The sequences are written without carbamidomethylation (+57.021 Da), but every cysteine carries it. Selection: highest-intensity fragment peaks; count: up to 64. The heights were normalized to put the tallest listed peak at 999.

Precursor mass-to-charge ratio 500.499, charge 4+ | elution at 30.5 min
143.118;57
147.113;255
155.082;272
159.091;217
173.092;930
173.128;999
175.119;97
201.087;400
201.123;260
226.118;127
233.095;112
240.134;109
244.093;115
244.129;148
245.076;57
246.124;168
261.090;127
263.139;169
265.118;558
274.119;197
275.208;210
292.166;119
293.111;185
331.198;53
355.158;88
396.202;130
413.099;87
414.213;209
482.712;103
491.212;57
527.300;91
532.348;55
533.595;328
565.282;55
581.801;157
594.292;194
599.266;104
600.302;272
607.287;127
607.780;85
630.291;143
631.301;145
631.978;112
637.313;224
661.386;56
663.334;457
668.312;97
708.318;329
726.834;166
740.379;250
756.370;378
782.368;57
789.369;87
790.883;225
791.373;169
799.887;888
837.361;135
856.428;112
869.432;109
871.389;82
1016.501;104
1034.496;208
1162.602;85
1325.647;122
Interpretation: AESLSWYKDEEEKEKK
Chance of being right: 99%
Modified residues: none; Formula: C88H135N21O32; Explained intensity: 60%; Bond coverage: 11 of 15; Protein match: Dynamin-2 (DNM2, P50570); Position in protein: 547-562; Organism: Homo sapiens; Residues whose order the peaks leave open: A1-E2, D9-E11, K13-E14
Peak identities:
ion	m/z
y(1)	147.113
y(2)	275.208
y(4)	532.348
y(5)	661.386
y(5) 2+	331.198
y(8)	1034.496
y(9)	1162.602
y(9) 2+	581.801
y(10)	1325.647
y(10) 2+	663.334
y(11) 2+	756.370
y(12) 2+	799.887
y(12) 3+	533.595
y(13) 2+	856.428
y(14) 3+	600.302
b(2)	201.087
y(8)-H2O	1016.501
y(12)-H2O 2+	790.883
y(12)-NH3 2+	791.373
b(13)-H2O 2+	789.369
a(2)	173.092
int(SL-CO)	173.128
int(SL)	201.123
int(KD)	244.129
int(DE)	245.076
int(SW-CO)	246.124
int(SW)	274.119
int(YK)	292.166
immonium W	159.091

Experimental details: Sample origin: Homo sapiens. Conditions of this sample: material: peripheral blood mononuclear cell nuclear extract; treatment: none (nuclear proteome); extract: nuclear extract, FASP digest; method: label-free, SAX fractionation; fraction: SAX pH 4. Fragment ions were generated by HCD.